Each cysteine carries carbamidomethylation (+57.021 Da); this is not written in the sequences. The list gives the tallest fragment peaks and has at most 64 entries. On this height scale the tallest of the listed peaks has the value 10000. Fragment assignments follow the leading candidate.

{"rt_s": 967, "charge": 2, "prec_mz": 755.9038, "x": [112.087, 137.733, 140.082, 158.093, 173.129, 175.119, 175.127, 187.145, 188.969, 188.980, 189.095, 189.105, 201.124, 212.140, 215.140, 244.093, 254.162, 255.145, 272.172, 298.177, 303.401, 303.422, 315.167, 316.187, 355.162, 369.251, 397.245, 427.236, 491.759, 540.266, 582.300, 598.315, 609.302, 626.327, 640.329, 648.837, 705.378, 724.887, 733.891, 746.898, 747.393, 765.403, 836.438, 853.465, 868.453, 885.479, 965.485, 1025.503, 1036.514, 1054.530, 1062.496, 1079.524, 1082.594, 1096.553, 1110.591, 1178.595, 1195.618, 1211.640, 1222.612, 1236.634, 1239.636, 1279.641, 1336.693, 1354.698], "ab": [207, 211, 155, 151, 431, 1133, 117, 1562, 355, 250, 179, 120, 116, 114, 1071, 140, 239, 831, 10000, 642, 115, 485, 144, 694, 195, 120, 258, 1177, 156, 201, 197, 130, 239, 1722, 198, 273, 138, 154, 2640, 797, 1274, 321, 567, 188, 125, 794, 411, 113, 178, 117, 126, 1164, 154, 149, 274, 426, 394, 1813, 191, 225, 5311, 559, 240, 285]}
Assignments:
112.087 imm(R-NH3)
158.093 y1-NH3
173.129 internal TV-CO
175.119 y1
187.145 a2
201.124 internal TV
215.140 b2
244.093 internal NE
254.162 y2-H2O
255.145 y2-NH3
272.172 y2
298.177 b3-H2O
315.167 internal TVN
316.187 b3
355.162 internal PQE
397.245 b4-H2O
427.236 y7(2+)
491.759 y8(2+)
540.266 y9-NH3(2+)
598.315 y10(2+)
609.302 y5-NH3
626.327 y5
640.329 b6-H2O
648.837 y11(2+)
705.378 y12(2+)
746.898 parent-H2O(2+)
747.393 parent-NH3(2+)
765.403 y6-NH3
836.438 y7-NH3
853.465 y7
868.453 b8-NH3
885.479 b8
965.485 y8-NH3
1079.524 y9-NH3
1082.594 a10
1096.553 y9
1110.591 b10
1178.595 y10-NH3
1195.618 y10
1211.640 a11
1222.612 b11-NH3
1239.636 b11
1279.641 y11-NH3
1336.693 b12
Assignment: TLTVNEARPQEPR [almost certain]
Mass error: +2.0 ppm | Bond coverage: 10 of 12 | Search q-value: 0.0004 | Neutral mass: 1509.793 Da | Residues whose order the peaks leave open: A7-R8, P9-Q10

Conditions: Derived from Candidatus Nitrospira inopinata. Cleaved with trypsin. Measured on Q Exactive HF (HCD).